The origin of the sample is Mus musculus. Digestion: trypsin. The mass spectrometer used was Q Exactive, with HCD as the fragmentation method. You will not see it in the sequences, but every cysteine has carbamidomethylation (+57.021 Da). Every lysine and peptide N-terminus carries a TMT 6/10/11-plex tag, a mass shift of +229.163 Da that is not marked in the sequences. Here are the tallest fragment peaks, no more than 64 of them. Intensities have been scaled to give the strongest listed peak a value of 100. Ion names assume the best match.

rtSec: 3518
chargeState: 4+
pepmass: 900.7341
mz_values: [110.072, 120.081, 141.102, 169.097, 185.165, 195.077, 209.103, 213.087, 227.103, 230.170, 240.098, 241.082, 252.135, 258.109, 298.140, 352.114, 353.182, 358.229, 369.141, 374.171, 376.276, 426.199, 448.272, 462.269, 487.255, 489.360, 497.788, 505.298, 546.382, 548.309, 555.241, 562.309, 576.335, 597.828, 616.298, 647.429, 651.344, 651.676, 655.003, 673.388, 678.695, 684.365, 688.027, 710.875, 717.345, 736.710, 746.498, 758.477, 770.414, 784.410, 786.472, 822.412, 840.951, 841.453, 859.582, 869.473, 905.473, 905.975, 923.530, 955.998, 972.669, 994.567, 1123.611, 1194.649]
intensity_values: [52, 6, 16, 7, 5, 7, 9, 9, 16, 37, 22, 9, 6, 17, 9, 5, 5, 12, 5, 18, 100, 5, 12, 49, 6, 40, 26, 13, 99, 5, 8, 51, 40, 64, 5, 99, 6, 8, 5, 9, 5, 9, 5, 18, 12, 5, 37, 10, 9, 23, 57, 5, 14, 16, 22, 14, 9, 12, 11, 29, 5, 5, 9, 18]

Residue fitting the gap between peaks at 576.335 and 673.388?
The peaks are 97.053 apart, matching proline (P) with residue mass 97.053.

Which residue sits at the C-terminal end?
It is valine (V).

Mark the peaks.
746.498 y5+, 358.229 b1+ +Q, 505.298 b2+ +F, 576.335 b3+ +A, 673.388 b4+ +P, 786.472 b5+ +I, 923.530 b6+ +H, 462.269 b6++, 994.567 b7+ +A, 497.788 b7++, 1123.611 b8+ +E, 562.309 b8++, 1194.649 b9+ +A, 597.828 b9++, 710.875 b11++ +PE, 784.410 b12++ +F, 840.951 b13++ +I, 905.473 b14++ +E, 758.477 a5+, 141.102 internal AP-CO, 169.097 internal AP, 209.103 internal HA, 227.103 internal PE, 240.098 internal EQ-H2O, 258.109 internal EQ, 298.140 internal EAP, 374.171 internal PEF, 487.255 internal PEFI, 616.298 internal PEFIE, 110.072 immonium H, 120.081 immonium F, 230.170 whole tag, 841.453 b13++ iso1, 905.975 b14++ iso1

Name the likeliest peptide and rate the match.
QFAPIHAEAPEFIEM[+15.9949]SVEQEILVTGIKV - probable

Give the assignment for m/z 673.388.
m/z 673.388 is identified as b4+, representing the first 4 residues (QFAP), charge 1+.

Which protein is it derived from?
ATP synthase F(1) complex catalytic subunit beta, mitochondrial (Atp5f1b, P56480), residues 162 to 189.

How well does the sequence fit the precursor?
With a calculated m/z of 900.7413, the error comes to -8.0 ppm.